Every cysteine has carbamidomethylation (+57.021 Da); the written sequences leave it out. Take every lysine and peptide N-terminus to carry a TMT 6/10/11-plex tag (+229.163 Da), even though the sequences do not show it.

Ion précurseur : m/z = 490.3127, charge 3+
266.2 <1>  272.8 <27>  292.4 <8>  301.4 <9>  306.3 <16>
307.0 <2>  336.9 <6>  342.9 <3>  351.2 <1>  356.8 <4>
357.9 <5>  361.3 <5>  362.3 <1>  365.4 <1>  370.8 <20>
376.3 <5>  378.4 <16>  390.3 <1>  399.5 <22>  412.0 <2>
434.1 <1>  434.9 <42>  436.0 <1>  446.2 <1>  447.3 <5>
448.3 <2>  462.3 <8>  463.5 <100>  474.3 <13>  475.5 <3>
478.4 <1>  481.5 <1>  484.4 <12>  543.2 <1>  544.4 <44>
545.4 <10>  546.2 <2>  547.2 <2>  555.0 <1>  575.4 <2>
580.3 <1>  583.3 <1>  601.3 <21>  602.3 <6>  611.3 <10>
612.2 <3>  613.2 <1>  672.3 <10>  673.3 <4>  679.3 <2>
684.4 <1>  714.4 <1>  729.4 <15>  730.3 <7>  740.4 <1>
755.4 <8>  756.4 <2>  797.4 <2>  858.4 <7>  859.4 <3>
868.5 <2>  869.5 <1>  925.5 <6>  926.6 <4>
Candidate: AAAGIAAIGPAK
Est. probability: 99%
Modified residues: only the fixed ones
Chemical formula: C61[13C]8H119N15[15N]2O17
Calculated mass: 1467.9179 Da
Precursor mass error: -1.1 ppm
Intensity explained: 63%
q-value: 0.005
Protein's organism: Homo sapiens
Precursor neutral mass: 1467.916 Da
Termini: one end was not made by the enzyme
Order taken from the database: A1-A6
Explained peaks: [(463.5, "b9++"), (544.4, "y3"), (434.9, "b8++"), (272.8, "y3++"), (601.3, "y4"), (378.4, "b7++"), (484.4, "precursor-H2O+++"), (545.4, "y3 13C"), (301.4, "y4++"), (755.4, "b7"), (602.3, "y4 13C"), (925.5, "b9"), (357.9, "y5++"), (447.3, "y2"), (376.3, "y1"), (926.6, "b9 13C"), (342.9, "b6++"), (868.5, "b8"), (756.4, "b7 13C"), (448.3, "y2 13C"), (869.5, "b8 13C")]

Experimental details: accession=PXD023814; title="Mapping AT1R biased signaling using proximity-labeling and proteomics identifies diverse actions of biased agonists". The origin of the sample is Homo sapiens. The study maps proteins near the angiotensin II type 1 receptor (AT1R) after stimulation with six ligands of different bias (full agonist, partial agonist, G protein-biased and beta-arrestin-biased agonists) at 90 s, 10 min and 60 min, using APEX peroxidase proximity labeling in receptor-overexpressing cells. Biotinylated proteins were enriched and quantified by multiplexed TMT proteomics, with four independent experiments per time point. Recorded for this sample: material: cells (streptavidin-enriched proximity-labeled proteins); genotype: doxycycline-inducible AT1R-APEX overexpression; extract: biotin-streptavidin enrichment; method: TMT multiplexed labeling, Orbitrap. The sample was digested using trypsin. The spectra were recorded with CID fragmentation. Low-resolution MS/MS; allow 0.5 m/z on fragment masses.